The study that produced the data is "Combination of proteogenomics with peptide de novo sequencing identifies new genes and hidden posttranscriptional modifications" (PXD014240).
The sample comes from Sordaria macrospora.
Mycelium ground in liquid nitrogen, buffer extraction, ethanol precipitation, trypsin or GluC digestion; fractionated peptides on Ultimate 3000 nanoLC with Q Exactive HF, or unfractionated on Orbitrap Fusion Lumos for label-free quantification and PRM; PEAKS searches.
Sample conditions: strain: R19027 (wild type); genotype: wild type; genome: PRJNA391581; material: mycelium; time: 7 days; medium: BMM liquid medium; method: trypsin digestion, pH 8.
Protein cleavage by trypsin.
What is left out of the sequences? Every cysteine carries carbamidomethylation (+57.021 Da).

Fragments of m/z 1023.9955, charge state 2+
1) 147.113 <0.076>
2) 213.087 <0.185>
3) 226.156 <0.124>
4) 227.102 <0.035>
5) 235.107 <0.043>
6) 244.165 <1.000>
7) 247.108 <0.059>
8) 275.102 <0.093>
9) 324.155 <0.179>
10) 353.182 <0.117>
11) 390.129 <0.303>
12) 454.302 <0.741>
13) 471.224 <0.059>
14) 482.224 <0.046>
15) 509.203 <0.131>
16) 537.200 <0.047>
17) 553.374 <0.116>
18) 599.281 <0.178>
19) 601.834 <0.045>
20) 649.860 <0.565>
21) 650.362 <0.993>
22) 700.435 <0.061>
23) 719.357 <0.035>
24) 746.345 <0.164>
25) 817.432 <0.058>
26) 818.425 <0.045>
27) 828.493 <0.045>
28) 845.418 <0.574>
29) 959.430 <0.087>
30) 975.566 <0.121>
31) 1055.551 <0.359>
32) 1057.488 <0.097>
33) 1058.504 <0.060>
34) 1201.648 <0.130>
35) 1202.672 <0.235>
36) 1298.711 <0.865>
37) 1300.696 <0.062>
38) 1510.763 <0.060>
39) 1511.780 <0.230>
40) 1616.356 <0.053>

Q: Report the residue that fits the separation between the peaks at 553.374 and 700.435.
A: The step is 147.061; phenylalanine (F) has residue mass 147.068 and matches it.

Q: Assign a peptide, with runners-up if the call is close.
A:
1. (pyro)-QYDFPDPPEFQFVPLPK, 99%

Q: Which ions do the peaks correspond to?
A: y1 at 147.113; PD internal at 213.087; y2-H2O at 226.156; PE internal at 227.102; y2 at 244.165; a2 at 247.108; b2 at 275.102; PPE internal at 324.155; b3 at 390.129; y4 at 454.302; PPEF internal at 471.224; a4 at 509.203; b4 at 537.200; y5 at 553.374; PPEFQ internal at 599.281; y11^2 at 649.860; y6 at 700.435; PPEFQF internal at 746.345; y7 at 828.493; y8 at 975.566; y11 at 1298.711

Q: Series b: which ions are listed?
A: b2, b3 and b4.